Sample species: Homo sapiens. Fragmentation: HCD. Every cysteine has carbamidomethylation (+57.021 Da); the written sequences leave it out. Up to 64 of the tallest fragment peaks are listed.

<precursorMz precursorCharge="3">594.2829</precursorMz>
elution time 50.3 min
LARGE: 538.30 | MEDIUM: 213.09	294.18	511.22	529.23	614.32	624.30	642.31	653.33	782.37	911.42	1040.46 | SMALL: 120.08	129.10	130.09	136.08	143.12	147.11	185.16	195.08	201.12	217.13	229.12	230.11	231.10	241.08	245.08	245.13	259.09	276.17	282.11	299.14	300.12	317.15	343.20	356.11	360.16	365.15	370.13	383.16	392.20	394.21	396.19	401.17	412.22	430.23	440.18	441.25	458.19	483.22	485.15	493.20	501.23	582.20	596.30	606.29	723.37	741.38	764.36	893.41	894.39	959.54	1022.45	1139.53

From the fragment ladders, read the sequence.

Precursor m/z 594.2829, charge 3+, neutral mass 1779.827 Da.

y ladder, starting at 19.018 for water plus a proton, read from the C-terminus:
y1 147.11: +128.09 = K
y2 294.18: +147.07 = F
y3 441.25: +147.07 = F
y4 538.30: +97.05 = P
y5 653.33: +115.03 = D
y6 782.37: +129.04 = E
y7 911.42: +129.05 = E
y8 1040.46: +129.04 = E
y9 1139.53: +99.07 = V
Last y ion to whole peptide (MH+): 641.30 = an unassigned stretch

From the N-terminus, the b series, with one proton (1.007) as its origin:
b2 213.09: +212.08 = a gap that may be D + P (this step gives no order)
b3 300.12: +87.03 = S
b4 401.17: +101.05 = T
b5 458.19: +57.02 = G
b6 529.23: +71.04 = A
b7 642.31: +113.08 = L/I
b8 741.38: +99.07 = V

That gives (212.08 Da)STGALVEEEDPFFK; these steps do not settle the rest. Leu and Ile weigh the same, so both are written L.

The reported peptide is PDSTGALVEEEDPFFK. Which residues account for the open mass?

PD accounts for the 212.08 gap (calc. 212.080).
The whole peptide comes to 1779.820 Da, against 1779.827 measured.

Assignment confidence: 99%
Assignments: 538.30: y4, 529.23: b6, 642.31: b7, 1040.46: y8, 911.42: y7, 294.18: y2, 614.32: a7, 213.09: b2, 782.37: y6, 511.22: b6-H2O, 624.30: b7-H2O, 653.33: y5, 241.08: int. EE-H2O, 300.12: b3, 1022.45: y8-H2O, 245.13: int. PF, 501.23: a6, 217.13: int. PF-CO, 147.11: y1, 229.12: int. VE, 392.20: int. PFF, 201.12: int. VE-CO, 317.15: int. STGA, 441.25: y3, 120.08: imm. F, 230.11: int. TGA, 130.09: y1-NH3, 129.10: y1-H2O, 259.09: int. EE, 282.11: b3-H2O, 383.16: b4-H2O, 741.38: b8, 1139.53: y9, 893.41: y7-H2O, 764.36: y6-H2O, 401.17: b4, 245.08: int. ED, 195.08: b2-H2O, 360.16: int. DPF, 894.39: y7-NH3, 231.10: int. EE-CO, 458.19: b5, 440.18: b5-H2O, 343.20: int. TGAL, 276.17: y2-H2O, 723.37: b8-H2O